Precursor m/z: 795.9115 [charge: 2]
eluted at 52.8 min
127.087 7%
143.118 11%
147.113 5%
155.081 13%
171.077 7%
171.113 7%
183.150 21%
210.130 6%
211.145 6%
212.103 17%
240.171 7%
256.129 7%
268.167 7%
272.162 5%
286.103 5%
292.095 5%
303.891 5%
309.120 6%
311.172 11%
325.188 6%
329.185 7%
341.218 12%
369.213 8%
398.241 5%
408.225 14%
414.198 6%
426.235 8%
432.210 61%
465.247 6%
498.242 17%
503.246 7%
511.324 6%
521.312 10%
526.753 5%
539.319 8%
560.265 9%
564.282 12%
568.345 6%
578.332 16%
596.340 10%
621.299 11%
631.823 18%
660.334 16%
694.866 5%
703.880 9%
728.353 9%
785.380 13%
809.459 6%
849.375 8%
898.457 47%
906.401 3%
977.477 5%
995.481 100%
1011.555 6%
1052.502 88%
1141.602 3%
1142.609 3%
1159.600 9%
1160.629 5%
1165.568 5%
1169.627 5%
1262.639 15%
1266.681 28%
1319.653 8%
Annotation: 995.481 = y(11) | 1052.502 = y(12) | 432.210 = y(4) | 183.150 = internal PI-CO | 631.823 = y(14)++ | 498.242 = y(11)++ | 578.332 = b(7)-H2O | 660.334 = y(15)++ | 1262.639 = y(14) | 408.225 = b(5)-H2O | 785.380 = y(9) | 155.081 = internal GP | 143.118 = a(2) | 311.172 = b(4)-H2O | 521.312 = b(6)-H2O | 596.340 = b(7) | 560.265 = y(6) | 728.353 = y(8) | 1159.600 = b(14) | 369.213 = internal LTGP | 426.235 = b(5) | 1319.653 = y(15) | 539.319 = b(6) | 127.087 = internal GP-CO | 268.167 = internal GPI | 256.129 = internal TGP | 171.113 = b(2) | 171.077 = internal P(+15.99)G | 503.246 = y(5) | 329.185 = b(4) | 211.145 = internal PI | 568.345 = a(7) | 325.188 = internal GPIG | 511.324 = a(6) | 414.198 = y(4)-H2O | 398.241 = a(5) | 286.103 = internal P(+15.99)GD | 147.113 = y(1) | 526.753 = y(12)++ | 272.162 = b(3) | 977.477 = y(11)-H2O | 1142.609 = b(14)-H2O 13C | 1141.602 = b(14)-H2O
Sequence: GLTGPIGPP(+15.99)GPAGAP(+15.99)GDK
Reliability: 70%
Runners-up: none
Observed mass: 1589.808 Da

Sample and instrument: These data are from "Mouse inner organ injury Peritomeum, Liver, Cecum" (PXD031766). Organism of origin: Mus musculus. The peptides come from proteins digested with trypsin. Acquired on Q Exactive HF with HCD.